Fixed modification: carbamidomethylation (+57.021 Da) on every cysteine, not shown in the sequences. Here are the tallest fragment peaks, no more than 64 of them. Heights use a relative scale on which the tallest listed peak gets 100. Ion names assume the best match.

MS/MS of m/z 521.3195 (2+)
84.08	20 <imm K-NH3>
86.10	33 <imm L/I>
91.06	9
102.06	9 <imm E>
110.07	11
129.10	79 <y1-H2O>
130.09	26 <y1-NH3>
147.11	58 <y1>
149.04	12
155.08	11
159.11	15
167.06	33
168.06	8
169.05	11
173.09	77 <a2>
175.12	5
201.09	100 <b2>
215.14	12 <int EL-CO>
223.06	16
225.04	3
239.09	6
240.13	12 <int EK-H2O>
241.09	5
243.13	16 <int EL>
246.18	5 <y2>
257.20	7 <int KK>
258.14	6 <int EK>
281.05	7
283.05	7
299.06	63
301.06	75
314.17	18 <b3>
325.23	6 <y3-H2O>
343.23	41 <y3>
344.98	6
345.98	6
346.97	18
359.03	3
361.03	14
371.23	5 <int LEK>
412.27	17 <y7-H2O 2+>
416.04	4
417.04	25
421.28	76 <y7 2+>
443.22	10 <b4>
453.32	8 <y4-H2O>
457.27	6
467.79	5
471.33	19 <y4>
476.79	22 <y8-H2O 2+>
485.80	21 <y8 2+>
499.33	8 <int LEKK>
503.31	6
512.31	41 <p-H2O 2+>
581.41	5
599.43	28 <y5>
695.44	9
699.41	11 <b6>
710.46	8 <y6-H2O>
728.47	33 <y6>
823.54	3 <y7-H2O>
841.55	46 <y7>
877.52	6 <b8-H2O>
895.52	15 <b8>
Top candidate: AELEKKPVK - 50%; alternatively AEIEKKPVK - 50%
Leucine and isoleucine cannot be told apart here.
Precursor neutral mass: 1040.624 Da

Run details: enzyme=trypsin.